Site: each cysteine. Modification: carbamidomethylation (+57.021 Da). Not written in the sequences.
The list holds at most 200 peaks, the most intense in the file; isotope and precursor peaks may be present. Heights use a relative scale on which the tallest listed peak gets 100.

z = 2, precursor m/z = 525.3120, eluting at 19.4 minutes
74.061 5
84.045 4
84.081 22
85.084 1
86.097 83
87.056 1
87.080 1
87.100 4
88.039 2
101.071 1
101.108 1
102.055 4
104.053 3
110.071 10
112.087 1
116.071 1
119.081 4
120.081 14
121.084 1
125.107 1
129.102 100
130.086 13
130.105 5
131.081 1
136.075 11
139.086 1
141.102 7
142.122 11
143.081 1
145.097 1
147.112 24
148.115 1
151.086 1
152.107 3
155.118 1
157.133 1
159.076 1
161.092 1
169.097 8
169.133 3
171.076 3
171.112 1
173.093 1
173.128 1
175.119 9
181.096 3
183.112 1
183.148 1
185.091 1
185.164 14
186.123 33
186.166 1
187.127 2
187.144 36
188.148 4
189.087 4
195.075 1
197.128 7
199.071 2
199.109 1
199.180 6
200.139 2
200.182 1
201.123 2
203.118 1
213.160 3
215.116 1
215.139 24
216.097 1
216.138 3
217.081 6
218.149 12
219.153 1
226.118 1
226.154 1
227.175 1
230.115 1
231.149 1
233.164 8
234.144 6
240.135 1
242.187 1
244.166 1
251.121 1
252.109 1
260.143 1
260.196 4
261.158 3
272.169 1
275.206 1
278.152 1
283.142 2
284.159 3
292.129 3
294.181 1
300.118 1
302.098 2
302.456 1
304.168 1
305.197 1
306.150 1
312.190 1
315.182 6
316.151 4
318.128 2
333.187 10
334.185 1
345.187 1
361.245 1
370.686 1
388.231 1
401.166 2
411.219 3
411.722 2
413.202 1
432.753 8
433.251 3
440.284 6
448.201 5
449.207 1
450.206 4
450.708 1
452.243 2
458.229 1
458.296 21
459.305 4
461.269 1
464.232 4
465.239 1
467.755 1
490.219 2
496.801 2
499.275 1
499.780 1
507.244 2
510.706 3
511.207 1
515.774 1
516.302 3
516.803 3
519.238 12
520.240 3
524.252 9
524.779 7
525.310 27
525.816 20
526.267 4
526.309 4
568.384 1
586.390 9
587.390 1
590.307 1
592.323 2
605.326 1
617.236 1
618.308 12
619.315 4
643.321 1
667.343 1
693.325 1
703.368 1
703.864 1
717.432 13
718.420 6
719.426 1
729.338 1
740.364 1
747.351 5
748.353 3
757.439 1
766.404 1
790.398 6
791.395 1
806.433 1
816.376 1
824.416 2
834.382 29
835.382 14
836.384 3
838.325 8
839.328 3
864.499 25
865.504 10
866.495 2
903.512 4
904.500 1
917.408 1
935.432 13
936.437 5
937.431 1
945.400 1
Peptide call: GKFMKPTLK
Estimated probability: 0.99
Other contenders: none
Modifications: none; Formula: C49H84N12O11S; Calculated mass: 1048.6103 Da; Precursor error: -0.8 ppm; Backbone bonds with an ion: 8 of 8; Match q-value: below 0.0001; Residues the ladder does not order: none
Fragment matches:
Imm-T 74.061
Imm-K-NH3 84.081
Imm-K-NH3 13C 85.084
Imm-L/I 86.097
Imm-L/I 13C 87.100
Imm-K 101.108
Imm-M 104.053
Imm-F 120.081
Imm-F 13C 121.084
y(1)-H2O 129.102
y(1)-NH3 130.086
y(1)-H2O 13C 130.105
y(1) 147.112
y(1) 13C 148.115
b(2)-NH3 169.097
b(2) 186.123
b(2) 13C 187.127
y(2)-H2O 242.187
y(2) 260.196
int. PTL-H2O 294.181
a(3) 305.197
int. PTL 312.190
b(3)-H2O 315.182
y(3) 361.245
y(7)++ 432.753
y(7)++ 13C 433.251
y(4)-H2O 440.284
y(4) 458.296
b(4) 464.232
b(4) 13C 465.239
y(8)++ 496.801
p-H2O++ 516.302
p-H2O++ 13C 516.803
p++ 525.310
p++ 13C 525.816
y(5)-H2O 568.384
y(5) 586.390
y(5) 13C 587.390
b(5) 592.323
y(6) 717.432
y(7) 864.499
y(7) 13C 865.504
b(8) 903.512
Probable second peptide in the scan: ITSEVADDAK, 2+, precursor 524.76. Ions: b(2) 215.139, y(2) 218.149, y(4) 448.201, y(5) 519.238, y(6) 618.308, y(7) 747.351, y(8) 834.382, y(9) 935.432

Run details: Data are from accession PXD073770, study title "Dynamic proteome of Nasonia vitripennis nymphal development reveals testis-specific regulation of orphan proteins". The biological material was derived from Nasonia vitripennis. The protease used was trypsin. Data were collected on Q Exactive HF.